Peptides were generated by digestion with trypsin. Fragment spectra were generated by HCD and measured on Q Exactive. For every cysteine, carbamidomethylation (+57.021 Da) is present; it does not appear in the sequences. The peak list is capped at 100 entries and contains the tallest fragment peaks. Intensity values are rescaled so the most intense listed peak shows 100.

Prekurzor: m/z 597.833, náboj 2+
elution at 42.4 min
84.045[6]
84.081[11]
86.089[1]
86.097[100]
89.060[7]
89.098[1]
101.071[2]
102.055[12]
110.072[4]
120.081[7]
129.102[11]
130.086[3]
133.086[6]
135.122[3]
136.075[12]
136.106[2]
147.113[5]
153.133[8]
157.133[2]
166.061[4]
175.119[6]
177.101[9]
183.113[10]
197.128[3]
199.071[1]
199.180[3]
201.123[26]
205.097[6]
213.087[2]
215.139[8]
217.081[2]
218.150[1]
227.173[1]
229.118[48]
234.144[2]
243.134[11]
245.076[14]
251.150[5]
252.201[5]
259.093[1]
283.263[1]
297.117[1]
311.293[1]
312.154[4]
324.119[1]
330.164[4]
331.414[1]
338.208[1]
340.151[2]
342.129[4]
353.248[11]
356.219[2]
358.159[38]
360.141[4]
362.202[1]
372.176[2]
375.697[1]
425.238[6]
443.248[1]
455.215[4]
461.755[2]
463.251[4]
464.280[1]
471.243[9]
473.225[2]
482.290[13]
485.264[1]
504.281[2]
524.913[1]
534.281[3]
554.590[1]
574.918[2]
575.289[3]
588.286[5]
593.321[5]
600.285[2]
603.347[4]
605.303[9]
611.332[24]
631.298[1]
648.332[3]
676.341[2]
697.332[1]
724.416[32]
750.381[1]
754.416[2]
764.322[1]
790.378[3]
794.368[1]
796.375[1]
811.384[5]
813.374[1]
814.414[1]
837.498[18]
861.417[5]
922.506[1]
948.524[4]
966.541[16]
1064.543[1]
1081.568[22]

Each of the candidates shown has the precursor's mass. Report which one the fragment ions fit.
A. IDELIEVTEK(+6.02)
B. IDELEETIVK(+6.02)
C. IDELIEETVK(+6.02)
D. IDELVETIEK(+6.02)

(C)
b and y ions with a match: 10 for A, 10 for B, 12 for C and 8 for D.

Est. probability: 0.99
Explained peaks:
- imm(E-H2O), 84.045
- imm(L/I), 86.097
- imm(E), 102.055
- y1-H2O, 135.122
- y1-NH3, 136.106
- y1, 153.133
- internal LI-CO, 199.180
- a2, 201.123
- internal EL-CO, 215.139
- internal DE-CO, 217.081
- internal LI, 227.173
- b2, 229.118
- internal EL, 243.134
- internal DE, 245.076
- y2, 252.201
- internal EE, 259.093
- a3, 330.164
- internal ELI-H2O, 338.208
- b3-H2O, 340.151
- internal EET-H2O, 342.129
- y3, 353.248
- internal ELI, 356.219
- b3, 358.159
- internal EET, 360.141
- internal IEE, 372.176
- a4, 443.248
- y4-H2O, 464.280
- b4, 471.243
- internal IEET, 473.225
- y4, 482.290
- y5-H2O, 593.321
- y5, 611.332
- y6, 724.416
- y7, 837.498
- y8-H2O, 948.524
- y8, 966.541
- y9-NH3, 1064.543
- y9, 1081.568